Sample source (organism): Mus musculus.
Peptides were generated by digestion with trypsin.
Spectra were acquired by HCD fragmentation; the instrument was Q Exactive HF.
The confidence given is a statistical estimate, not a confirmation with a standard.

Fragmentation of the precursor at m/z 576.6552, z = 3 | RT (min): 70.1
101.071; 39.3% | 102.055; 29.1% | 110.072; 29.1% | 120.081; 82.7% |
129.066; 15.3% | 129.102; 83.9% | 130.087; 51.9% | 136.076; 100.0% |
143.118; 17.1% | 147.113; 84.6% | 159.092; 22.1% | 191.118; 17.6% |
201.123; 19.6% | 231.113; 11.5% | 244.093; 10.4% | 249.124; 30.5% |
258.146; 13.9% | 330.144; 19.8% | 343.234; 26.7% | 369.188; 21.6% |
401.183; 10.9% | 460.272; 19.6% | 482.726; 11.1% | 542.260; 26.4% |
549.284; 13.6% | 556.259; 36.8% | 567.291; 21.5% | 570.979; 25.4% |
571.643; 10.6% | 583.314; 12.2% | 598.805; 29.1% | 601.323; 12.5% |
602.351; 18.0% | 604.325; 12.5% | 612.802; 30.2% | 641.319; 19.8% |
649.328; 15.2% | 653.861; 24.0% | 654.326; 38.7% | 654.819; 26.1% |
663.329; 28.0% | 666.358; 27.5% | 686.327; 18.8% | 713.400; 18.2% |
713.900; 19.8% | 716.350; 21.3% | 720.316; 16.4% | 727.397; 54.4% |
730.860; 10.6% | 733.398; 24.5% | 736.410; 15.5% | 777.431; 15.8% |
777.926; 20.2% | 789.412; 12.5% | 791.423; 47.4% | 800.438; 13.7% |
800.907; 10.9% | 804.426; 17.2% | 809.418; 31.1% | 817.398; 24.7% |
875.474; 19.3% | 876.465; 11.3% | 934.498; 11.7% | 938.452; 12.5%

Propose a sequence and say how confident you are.
RPDITPELREVFQK - high

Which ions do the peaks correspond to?
147.11: y(1); 460.27: y(7) 2+; 369.19: b(3); 809.42: b(7); 604.33: b(10) 2+; 653.86: b(11) 2+; 727.40: b(12) 2+; 791.42: b(13) 2+; 129.10: y(1)-H2O; 130.09: y(1)-NH3; 258.15: y(2)-NH3; 570.98: parent-NH3 3+; 101.07: immonium Q; 102.06: immonium E; 120.08: immonium F
Apparently also in the isolation window: TNERRGFCFITYTDEEPVK [z=4] - 343.23: y(3); 601.32: y(5); 716.35: y(6); 817.40: y(7)